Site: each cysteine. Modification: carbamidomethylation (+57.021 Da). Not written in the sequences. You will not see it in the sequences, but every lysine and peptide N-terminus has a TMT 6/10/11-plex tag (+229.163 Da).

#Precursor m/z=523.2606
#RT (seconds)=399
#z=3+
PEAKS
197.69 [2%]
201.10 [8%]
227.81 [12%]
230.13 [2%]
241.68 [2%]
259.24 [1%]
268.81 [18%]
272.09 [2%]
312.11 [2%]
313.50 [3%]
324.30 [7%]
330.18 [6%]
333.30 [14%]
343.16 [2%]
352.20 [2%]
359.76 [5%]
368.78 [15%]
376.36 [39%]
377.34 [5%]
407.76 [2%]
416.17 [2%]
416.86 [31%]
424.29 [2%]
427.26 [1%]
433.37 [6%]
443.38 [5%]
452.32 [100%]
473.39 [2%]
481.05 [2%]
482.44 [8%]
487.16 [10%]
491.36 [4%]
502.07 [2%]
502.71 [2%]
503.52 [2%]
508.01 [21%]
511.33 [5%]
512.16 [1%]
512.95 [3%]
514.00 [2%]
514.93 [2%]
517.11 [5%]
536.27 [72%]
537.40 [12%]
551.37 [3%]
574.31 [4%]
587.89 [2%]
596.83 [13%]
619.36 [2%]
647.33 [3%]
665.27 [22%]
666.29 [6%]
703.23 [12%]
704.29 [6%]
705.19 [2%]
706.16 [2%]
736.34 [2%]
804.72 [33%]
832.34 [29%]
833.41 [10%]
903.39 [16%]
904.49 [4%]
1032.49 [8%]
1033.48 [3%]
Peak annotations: 452.32 (b7^2); 536.27 (y2); 376.36 (y1); 416.86 (b6^2); 832.34 (b6); 665.27 (y3); 268.81 (y2^2); 903.39 (b7); 368.78 (y4^2); 333.30 (y3^2); 596.83 (b9^2); 537.40 (y2 iso1); 703.23 (b5); 833.41 (b6 iso1); 1032.49 (b8); 704.29 (b5 iso1); 666.29 (y3 iso1); 433.37 (y5^2); 377.34 (y1 iso1); 904.49 (b7 iso1); 574.31 (b4); 1033.48 (b8 iso1); 647.33 (y3-18); 736.34 (y4); 407.76 (b6-18^2); 343.16 (b5-18^2); 416.17 (b2)
Peptide call: GEGTEEAECK
Probability correct: 0.99
Formula: C58[13C]8H108N14[15N]2O25S
Calculated mass: 1566.7601 Da
Error: -0.1 ppm
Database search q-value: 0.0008
Protein match: A-kinase anchor protein 12 (AKAP12, Q02952)
Neutral mass: 1566.760 Da
Residues whose order the peaks leave open: G1-E2, G3-T4

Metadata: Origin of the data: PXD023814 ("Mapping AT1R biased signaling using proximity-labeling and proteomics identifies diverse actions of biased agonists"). Sampled organism(s): Homo sapiens. Sample conditions: material: cells (streptavidin-enriched proximity-labeled proteins); genotype: doxycycline-inducible AT1R-APEX overexpression; extract: biotin-streptavidin enrichment; method: TMT multiplexed labeling, Orbitrap. enzyme=trypsin. Fragmentation method: CID. Fragment masses are of low resolution, good to about 0.5 m/z.